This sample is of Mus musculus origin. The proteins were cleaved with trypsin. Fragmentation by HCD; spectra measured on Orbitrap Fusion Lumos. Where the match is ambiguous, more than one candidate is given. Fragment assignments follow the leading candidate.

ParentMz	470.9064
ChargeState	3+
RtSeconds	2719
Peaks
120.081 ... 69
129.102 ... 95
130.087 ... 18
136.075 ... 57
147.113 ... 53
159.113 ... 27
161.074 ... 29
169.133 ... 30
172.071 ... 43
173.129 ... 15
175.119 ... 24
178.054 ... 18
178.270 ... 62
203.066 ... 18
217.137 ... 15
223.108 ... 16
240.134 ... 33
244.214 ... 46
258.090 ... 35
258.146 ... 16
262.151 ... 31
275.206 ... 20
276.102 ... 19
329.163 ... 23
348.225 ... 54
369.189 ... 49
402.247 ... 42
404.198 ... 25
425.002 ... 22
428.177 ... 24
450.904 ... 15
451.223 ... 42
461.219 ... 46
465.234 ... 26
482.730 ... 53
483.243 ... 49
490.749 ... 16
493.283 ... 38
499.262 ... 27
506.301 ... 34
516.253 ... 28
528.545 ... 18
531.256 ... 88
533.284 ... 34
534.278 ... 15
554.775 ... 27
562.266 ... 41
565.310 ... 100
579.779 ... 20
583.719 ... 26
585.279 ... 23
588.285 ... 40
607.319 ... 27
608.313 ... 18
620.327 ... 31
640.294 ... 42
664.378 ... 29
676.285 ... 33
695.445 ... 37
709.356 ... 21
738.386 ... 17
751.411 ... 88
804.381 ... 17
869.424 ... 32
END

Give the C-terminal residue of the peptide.
Lysine, K.

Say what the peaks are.
147.11 = y1 +K, 275.21 = y2 +K, 493.28 = y4 +SM, 607.32 = y5 +N, 869.42 = y7 +DF, 499.26 = y8++ +K, 620.33 = y10++ +LE, 172.07 = b1 +[Carbamyl]-Q, 329.16 = b5++, 804.38 = b6 +F, 129.10 = y1-H2O, 130.09 = y1-NH3, 369.19 = y6-NH3++, 490.75 = y8-NH3++, 554.78 = y9-H2O++, 640.29 = b5-NH3, 465.23 = precursor-NH3+++, 461.22 = internal NSMK, 120.08 = immonium F

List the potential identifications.
[Carbamyl]-QLEKDFNSMKK, probability 85%